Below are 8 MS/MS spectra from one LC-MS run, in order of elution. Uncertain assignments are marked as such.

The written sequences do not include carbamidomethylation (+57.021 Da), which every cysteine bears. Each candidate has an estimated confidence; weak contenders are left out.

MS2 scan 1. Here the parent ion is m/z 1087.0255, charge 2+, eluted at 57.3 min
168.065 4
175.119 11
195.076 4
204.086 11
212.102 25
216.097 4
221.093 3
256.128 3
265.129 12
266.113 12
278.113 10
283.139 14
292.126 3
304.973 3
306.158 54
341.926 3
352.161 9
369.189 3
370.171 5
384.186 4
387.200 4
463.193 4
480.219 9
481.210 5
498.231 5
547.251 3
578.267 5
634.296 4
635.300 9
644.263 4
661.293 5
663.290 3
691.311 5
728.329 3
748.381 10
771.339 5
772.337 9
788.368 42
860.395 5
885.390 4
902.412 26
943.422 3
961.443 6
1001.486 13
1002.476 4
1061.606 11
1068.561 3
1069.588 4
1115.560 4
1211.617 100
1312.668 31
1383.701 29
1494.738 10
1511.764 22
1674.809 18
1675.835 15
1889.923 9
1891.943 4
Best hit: NPASQYQATPIVNPGGGVDMR selected as M+1, probability 0.99
Theoretical neutral mass: 2171.0430 Da
Intensity explained: 83%
Backbone bonds with an ion: 15 of 20
Residues the ladder does not order: N1-P2, P10-I11, G16-D19
Fragment annotation:
| m/z | ion |
|---|---|
| 175.12 | y1 |
| 195.08 | b2-NH3 |
| 212.10 | b2 |
| 216.10 | internal-SQ |
| 256.13 | internal-PAS |
| 265.13 | b3-H2O |
| 266.11 | b3-NH3 |
| 283.14 | b3 |
| 292.13 | internal-QY |
| 306.16 | y2 |
| 352.16 | b4-H2O |
| 370.17 | b4 |
| 384.19 | internal-PASQ |
| 480.22 | b5-H2O |
| 481.21 | b5-NH3 |
| 498.23 | b5 |
| 547.25 | internal-PASQY |
| 634.30 | y6 |
| 635.30 | y6 iso1 |
| 644.26 | b6-NH3 |
| 661.29 | b6 |
| 691.31 | y7 |
| 771.34 | b7-H2O |
| 772.34 | b7-NH3 |
| 788.37 | y8 |
| 860.40 | b8 |
| 885.39 | y9-NH3 |
| 902.41 | y9 |
| 943.42 | b9-H2O |
| 961.44 | b9 |
| 1001.49 | y10 |
| 1211.62 | y12 |
| 1312.67 | y13 |
| 1383.70 | y14 |
| 1494.74 | y15-NH3 |
| 1511.76 | y15 |
| 1674.81 | y16 |
| 1889.92 | y18 |

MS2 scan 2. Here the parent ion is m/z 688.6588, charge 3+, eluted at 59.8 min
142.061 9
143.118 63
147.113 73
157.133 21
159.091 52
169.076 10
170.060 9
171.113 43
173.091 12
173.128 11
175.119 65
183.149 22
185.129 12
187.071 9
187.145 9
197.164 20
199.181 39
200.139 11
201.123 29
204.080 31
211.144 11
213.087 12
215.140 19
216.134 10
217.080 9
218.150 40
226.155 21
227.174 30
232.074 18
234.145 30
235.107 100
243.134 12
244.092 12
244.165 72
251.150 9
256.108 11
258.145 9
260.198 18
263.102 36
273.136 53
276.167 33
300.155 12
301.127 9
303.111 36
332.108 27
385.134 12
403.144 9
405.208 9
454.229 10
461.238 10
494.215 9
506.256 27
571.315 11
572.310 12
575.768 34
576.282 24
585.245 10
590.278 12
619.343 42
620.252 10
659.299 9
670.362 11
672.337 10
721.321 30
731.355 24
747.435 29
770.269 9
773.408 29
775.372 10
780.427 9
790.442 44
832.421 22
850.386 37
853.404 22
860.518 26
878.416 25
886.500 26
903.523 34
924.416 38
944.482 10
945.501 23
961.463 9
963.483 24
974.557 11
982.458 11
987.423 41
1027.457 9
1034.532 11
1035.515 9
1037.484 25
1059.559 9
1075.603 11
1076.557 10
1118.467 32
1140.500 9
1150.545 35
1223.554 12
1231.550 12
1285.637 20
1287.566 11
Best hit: KLEEANFLMHEMENEAK selected as M+1, probability 0.99
Theoretical neutral mass: 2061.9500 Da
Intensity explained: 18%
Backbone bonds with an ion: 9 of 16
Residues the ladder does not order: K1-A5, N6-F7, H10-E11, N14-E15
Fragment annotation:
| m/z | ion |
|---|---|
| 147.11 | y1 |
| 200.14 | y2-H2O |
| 201.12 | y2-NH3 |
| 218.15 | y2 |
| 461.24 | y4 |
| 494.22 | y8++ |
| 571.32 | b5 |
| 590.28 | y5 |
| 721.32 | y6 |
| 832.42 | b7 |
| 850.39 | b14-NH3++ |
| 945.50 | b8 |
| 987.42 | y8 |
| 1076.56 | b9 |
| 1118.47 | y9 |
| 1231.55 | y10 |

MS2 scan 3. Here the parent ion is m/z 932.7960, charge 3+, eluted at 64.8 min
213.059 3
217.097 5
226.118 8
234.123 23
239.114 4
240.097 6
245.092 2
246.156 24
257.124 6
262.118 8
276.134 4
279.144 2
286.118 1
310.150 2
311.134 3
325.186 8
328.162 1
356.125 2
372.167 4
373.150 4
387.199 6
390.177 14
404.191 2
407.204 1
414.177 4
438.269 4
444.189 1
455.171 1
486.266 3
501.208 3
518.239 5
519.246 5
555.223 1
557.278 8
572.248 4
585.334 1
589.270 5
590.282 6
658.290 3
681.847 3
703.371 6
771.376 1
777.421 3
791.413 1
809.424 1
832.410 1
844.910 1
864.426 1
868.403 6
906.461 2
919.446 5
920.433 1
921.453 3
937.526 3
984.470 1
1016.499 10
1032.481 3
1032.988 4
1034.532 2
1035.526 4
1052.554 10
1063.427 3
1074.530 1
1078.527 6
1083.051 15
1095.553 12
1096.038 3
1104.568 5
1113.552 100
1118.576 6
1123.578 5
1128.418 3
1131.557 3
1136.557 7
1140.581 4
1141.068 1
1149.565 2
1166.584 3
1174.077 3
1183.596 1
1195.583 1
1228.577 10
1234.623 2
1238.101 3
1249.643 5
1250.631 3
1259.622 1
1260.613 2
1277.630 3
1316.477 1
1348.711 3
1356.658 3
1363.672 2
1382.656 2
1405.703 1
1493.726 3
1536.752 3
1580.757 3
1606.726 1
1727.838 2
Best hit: not identified

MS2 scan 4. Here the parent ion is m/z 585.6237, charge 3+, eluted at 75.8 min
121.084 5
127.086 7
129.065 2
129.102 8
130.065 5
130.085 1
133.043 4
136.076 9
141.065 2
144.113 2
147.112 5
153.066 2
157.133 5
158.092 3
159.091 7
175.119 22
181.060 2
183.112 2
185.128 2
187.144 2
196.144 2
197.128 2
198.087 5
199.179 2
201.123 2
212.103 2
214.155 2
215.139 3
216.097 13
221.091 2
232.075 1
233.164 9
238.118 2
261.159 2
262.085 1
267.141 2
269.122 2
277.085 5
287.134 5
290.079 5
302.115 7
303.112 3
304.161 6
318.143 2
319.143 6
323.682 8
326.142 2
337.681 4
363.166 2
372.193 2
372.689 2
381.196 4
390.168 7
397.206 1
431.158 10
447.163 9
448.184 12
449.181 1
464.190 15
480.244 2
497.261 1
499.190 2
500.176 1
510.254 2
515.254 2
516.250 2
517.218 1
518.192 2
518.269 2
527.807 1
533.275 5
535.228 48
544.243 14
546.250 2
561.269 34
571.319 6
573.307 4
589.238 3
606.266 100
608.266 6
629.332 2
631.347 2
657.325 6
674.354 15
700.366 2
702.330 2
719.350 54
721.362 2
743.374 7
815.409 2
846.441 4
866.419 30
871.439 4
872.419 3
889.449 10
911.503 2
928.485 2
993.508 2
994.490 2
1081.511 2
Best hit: (carb)-KM(ox)ELISQFLAACER, probability 0.75; or K(carb)M(ox)ELISQFLAACER, probability 0.10
Fragment annotation for the leading candidate:
| m/z | ion |
|---|---|
| 133.04 | imm C(cam) |
| 144.11 | a1 |
| 157.13 | internal-LA-CO |
| 158.09 | y1-NH3 |
| 175.12 | y1 |
| 183.11 | internal-IS-H2O |
| 185.13 | internal-LA |
| 198.09 | internal-SQ-H2O |
| 201.12 | internal-IS |
| 216.10 | internal-SQ |
| 232.08 | internal-AC |
| 233.16 | internal-FL-CO |
| 261.16 | internal-FL |
| 262.09 | internal-CE-CO |
| 277.09 | internal-M(ox)E |
| 287.13 | y2-NH3 |
| 290.08 | internal-CE |
| 302.12 | b2-NH3 |
| 303.11 | internal-AAC |
| 304.16 | y2 |
| 319.14 | b2 |
| 337.68 | b5++ |
| 363.17 | internal-SQF |
| 372.19 | b6-H2O++ |
| 381.20 | b6++ |
| 390.17 | internal-M(ox)EL |
| 431.16 | b3-NH3 |
| 447.16 | y3-NH3 |
| 448.18 | b3 |
| 464.19 | y3 |
| 517.22 | y4-H2O |
| 533.28 | a4 |
| 535.23 | y4 |
| 544.24 | b4-NH3 |
| 561.27 | b4 |
| 589.24 | y5-NH3 |
| 606.27 | y5 |
| 657.33 | b5-NH3 |
| 674.35 | b5 |
| 702.33 | y6-NH3 |
| 719.35 | y6 |
| 743.37 | b6-H2O |
| 866.42 | y7 |
| 871.44 | b7-H2O |
| 872.42 | b7-NH3 |
| 889.45 | b7 |
| 1081.51 | y9 |

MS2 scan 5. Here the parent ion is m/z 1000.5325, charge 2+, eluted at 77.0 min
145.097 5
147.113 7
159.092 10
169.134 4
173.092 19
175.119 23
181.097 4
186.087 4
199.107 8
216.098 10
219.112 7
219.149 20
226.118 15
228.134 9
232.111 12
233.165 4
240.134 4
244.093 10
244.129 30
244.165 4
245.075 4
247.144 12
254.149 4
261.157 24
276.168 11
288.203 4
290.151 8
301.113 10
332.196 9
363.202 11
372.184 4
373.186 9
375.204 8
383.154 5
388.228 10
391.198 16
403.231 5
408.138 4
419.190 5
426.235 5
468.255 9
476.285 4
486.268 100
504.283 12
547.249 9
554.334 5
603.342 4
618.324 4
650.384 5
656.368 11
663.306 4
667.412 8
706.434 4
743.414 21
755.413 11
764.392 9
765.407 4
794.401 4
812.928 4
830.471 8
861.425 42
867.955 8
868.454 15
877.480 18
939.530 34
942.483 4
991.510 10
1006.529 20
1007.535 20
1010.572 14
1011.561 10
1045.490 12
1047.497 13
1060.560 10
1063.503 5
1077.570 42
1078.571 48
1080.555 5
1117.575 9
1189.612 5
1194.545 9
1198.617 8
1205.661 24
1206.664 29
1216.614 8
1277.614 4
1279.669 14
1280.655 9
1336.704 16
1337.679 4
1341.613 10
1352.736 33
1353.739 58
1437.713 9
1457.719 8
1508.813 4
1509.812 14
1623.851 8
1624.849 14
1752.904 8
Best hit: FVQDGVFKAELNNFLTR selected as M+2, probability 0.99
Theoretical neutral mass: 1997.0371 Da
Intensity explained: 39%
Backbone bonds with an ion: 12 of 16
Residues the ladder does not order: F1-V2, N12-L15
Fragment annotation:
| m/z | ion |
|---|---|
| 175.12 | y1 |
| 219.15 | a2 |
| 247.14 | b2 |
| 276.17 | y2 |
| 301.11 | internal-QDG |
| 375.20 | b3 |
| 419.19 | internal-DGVF |
| 547.25 | b5 |
| 603.34 | y10++ |
| 764.39 | y6 |
| 867.96 | y15-NH3++ |
| 868.45 | y15-NH3++ iso1 |
| 877.48 | y7 |
| 1006.53 | y8 |
| 1007.54 | y8 iso1 |
| 1060.56 | y9-NH3 |
| 1077.57 | y9 |
| 1078.57 | y9 iso1 |
| 1205.66 | y10 |
| 1206.66 | y10 iso1 |
| 1216.61 | b11-H2O |
| 1352.74 | y11 |
| 1353.74 | y11 iso1 |
| 1508.81 | y13 |
| 1509.81 | y13 iso1 |
| 1623.85 | y14 |
| 1624.85 | y14 iso1 |

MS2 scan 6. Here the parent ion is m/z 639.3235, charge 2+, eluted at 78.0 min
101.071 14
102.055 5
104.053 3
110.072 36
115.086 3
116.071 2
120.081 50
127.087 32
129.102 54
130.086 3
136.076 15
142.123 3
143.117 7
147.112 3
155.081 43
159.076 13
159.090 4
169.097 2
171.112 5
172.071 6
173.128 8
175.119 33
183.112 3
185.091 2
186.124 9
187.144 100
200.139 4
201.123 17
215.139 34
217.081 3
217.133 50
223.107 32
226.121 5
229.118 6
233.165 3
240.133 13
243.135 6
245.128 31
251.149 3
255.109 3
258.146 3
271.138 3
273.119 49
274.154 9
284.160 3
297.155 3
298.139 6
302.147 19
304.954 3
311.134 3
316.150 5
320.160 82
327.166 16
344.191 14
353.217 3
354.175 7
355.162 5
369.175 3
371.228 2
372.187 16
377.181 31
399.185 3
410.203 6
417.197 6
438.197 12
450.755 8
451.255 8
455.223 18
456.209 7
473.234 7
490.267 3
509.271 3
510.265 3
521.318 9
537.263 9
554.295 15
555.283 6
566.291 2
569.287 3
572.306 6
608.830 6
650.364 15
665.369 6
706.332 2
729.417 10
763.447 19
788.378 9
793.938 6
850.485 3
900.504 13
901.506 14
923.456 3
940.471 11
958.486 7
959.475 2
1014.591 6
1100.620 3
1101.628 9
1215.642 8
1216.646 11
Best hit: TGNVTVTDLGPFG, probability 0.99
Theoretical neutral mass: 1276.6299 Da
Intensity explained: 34%
Backbone bonds with an ion: 9 of 12
Residues the ladder does not order: T1-G2, T7-D8, F12-G13
Fragment annotation:
| m/z | ion |
|---|---|
| 120.08 | imm F |
| 159.08 | b2 |
| 223.11 | y2 |
| 255.11 | b3-H2O |
| 271.14 | internal-GNV |
| 273.12 | b3 |
| 298.14 | internal-VTD-H2O |
| 302.15 | y3-H2O |
| 316.15 | internal-VTD |
| 320.16 | y3 |
| 344.19 | a4 |
| 354.18 | b4-H2O |
| 355.16 | b4-NH3 |
| 372.19 | b4 |
| 377.18 | y4 |
| 417.20 | internal-TVTD |
| 455.22 | b5-H2O |
| 456.21 | b5-NH3 |
| 473.23 | b5 |
| 490.27 | y5 |
| 554.30 | b6-H2O |
| 572.31 | b6 |
| 788.38 | b8 |
| 940.47 | b10-H2O |
| 958.49 | b10 |

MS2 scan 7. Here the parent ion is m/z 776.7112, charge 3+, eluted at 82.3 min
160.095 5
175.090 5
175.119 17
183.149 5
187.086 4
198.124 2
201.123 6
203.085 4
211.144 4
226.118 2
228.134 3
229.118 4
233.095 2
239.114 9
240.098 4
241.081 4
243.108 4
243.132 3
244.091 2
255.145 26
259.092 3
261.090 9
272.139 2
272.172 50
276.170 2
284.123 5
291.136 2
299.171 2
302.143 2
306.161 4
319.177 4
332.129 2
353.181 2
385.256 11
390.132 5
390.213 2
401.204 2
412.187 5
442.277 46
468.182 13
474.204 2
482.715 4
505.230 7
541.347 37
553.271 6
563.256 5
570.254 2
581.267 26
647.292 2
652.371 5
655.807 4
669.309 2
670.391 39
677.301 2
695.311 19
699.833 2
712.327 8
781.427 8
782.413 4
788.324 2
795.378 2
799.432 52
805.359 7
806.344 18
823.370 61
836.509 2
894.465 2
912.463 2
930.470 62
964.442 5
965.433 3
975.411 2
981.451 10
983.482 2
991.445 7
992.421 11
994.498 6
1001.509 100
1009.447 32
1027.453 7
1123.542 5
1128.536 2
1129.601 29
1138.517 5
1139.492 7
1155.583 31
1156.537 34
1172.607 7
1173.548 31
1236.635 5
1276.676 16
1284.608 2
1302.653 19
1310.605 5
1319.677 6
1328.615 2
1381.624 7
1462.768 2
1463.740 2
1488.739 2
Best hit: HTDNLNQWFK(carb)AMEEVGLPR, probability 0.90
Theoretical neutral mass: 2327.1117 Da
Intensity explained: 79%
Backbone bonds with an ion: 16 of 18
Residues the ladder does not order: H1-T2, D3-N4
Fragment annotation:
| m/z | ion |
|---|---|
| 175.09 | internal-AM-CO |
| 175.12 | y1 |
| 183.15 | internal-LP-CO |
| 201.12 | internal-EV-CO |
| 203.09 | internal-AM |
| 211.14 | internal-LP |
| 228.13 | internal-NL |
| 229.12 | internal-EV |
| 233.10 | internal-ME-CO |
| 239.11 | b2 |
| 241.08 | internal-EE-H2O |
| 243.11 | internal-NQ |
| 255.15 | y2-NH3 |
| 259.09 | internal-EE |
| 261.09 | internal-ME |
| 272.17 | y2 |
| 291.14 | b5++ |
| 319.18 | internal-FK(carb) |
| 332.13 | internal-AME |
| 385.26 | y3 |
| 390.13 | internal-MEE |
| 390.21 | internal-FK(carb)A |
| 412.19 | b7++ |
| 442.28 | y4 |
| 468.18 | b4 |
| 505.23 | b8++ |
| 541.35 | y5 |
| 553.27 | a5 |
| 563.26 | b5-H2O |
| 570.25 | b9-NH3++ |
| 581.27 | b5 |
| 652.37 | y6-H2O |
| 655.81 | b10-NH3++ |
| 670.39 | y6 |
| 677.30 | b6-H2O |
| 695.31 | b6 |
| 699.83 | b11++ |
| 781.43 | y7-H2O |
| 782.41 | y7-NH3 |
| 795.38 | a7 |
| 799.43 | y7 |
| 805.36 | b7-H2O |
| 806.34 | b7-NH3 |
| 823.37 | b7 |
| 912.46 | y8-H2O |
| 930.47 | y8 |
| 981.45 | a8 |
| 991.45 | b8-H2O |
| 992.42 | b8-NH3 |
| 1001.51 | y9 |
| 1009.45 | b8 |
| 1138.52 | b9-H2O |
| 1139.49 | b9-NH3 |
| 1155.58 | y10-NH3 |
| 1172.61 | y10 |
| 1302.65 | y11-NH3 |
| 1310.61 | b10-NH3 |
| 1319.68 | y11 |
| 1381.62 | b11-NH3 |
| 1488.74 | y12-NH3 |

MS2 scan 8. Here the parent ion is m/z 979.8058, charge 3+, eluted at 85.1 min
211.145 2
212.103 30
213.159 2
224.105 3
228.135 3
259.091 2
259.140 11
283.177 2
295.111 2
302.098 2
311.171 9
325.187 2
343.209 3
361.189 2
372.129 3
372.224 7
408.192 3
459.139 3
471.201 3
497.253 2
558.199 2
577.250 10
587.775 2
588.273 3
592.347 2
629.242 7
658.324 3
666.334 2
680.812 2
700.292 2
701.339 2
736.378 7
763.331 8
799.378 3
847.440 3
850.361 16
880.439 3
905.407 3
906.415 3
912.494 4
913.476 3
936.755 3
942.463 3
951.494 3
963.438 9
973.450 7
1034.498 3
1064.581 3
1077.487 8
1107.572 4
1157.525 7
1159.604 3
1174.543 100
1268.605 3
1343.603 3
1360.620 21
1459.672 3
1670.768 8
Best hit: SK(carb)IFM(ox)ITNLCPNVWPNLSWCNQR, probability 0.85; or another sequence or form, probability 0.15
Theoretical neutral mass: 2936.3884 Da
Intensity explained: 74%
Backbone bonds with an ion: 13 of 22
Residues the ladder does not order: S1-K2, F4-M5, I6-L9, P11-N12, C20-R23
Fragment annotation:
| m/z | ion |
|---|---|
| 212.10 | internal-PN |
| 228.14 | internal-NL |
| 259.14 | b2 |
| 295.11 | internal-FM(ox) |
| 311.17 | internal-PNV |
| 325.19 | internal-PNL |
| 372.22 | b3 |
| 408.19 | internal-IFM(ox) |
| 471.20 | internal-CPNV |
| 497.25 | internal-PNVW |
| 577.25 | y4 |
| 587.78 | y9++ |
| 588.27 | y9++ iso1 |
| 666.33 | b5 |
| 680.81 | y10++ |
| 763.33 | y5 |
| 850.36 | y6 |
| 963.44 | y7 |
| 1077.49 | y8 |
| 1107.57 | b9 |
| 1157.53 | y9-NH3 |
| 1174.54 | y9 |
| 1343.60 | y10-NH3 |
| 1360.62 | y10 |
| 1459.67 | y11 |
| 1670.77 | y13 |

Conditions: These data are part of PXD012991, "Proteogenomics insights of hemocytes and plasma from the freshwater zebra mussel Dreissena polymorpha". Taxon: Dreissena polymorpha. Digestion enzyme: trypsin. Instrument = Q Exactive.